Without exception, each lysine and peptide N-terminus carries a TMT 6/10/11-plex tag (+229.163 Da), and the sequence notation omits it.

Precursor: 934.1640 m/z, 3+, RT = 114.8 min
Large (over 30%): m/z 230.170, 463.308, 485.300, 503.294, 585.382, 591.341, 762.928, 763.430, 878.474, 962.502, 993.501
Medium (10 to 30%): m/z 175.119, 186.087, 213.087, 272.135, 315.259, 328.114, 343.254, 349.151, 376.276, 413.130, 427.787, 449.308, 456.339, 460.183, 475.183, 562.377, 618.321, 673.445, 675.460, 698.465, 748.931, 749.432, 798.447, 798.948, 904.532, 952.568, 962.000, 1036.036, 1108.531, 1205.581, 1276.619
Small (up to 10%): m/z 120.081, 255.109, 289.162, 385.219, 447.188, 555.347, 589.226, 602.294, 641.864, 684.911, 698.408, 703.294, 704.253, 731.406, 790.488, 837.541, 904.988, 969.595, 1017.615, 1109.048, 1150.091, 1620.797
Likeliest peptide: ILELRDPDTLEAPDDFIDTINR
Reliability: 0.90
PTMs: only the fixed ones
Calculated monoisotopic mass: 2799.4493 Da
Error: +7.4 ppm
Bonds covered: 19 of 21
Protein: Probable cytochrome P450 12a4, mitochondrial (Cyp12a4, Q9VE00)
Position in protein: 189-210
Precursor neutral mass: 2799.470 Da
Order taken from the database: P7-D8, T19-I20
Ion assignments:
mz,ion
175.119,y1
289.162,y2
503.294,y4
618.321,y5
731.406,y6
878.474,y7
993.501,y8
1108.531,y9
1205.581,y10
1276.619,y11
343.254,b1
456.339,b2
585.382,b3
698.465,b4
427.787,b5++
969.595,b6
485.300,b6++
591.341,b8++
641.864,b9++
698.408,b10++
762.928,b11++
798.447,b12++
962.000,b15++
272.135,y2-NH3
385.219,y3-NH3
837.541,b5-NH3
952.568,b6-NH3
315.259,a1
213.087,DP internal
328.114,DPD internal
475.183,PDDF internal
703.294,PDDFID internal
120.081,immonium F
230.170,intact tag
763.430,b11++ iso1
798.948,b12++ iso1
962.502,b15++ iso1

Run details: The sample material stems from Drosophila melanogaster. Recorded for this sample: run type: fraction series; strain: w1118; material: thorax (skeletal muscle), male; mixed conditions: age 1 week and 8 weeks; fraction: 13. Digestion: trypsin. Fragmentation: HCD; instrument: Orbitrap Fusion.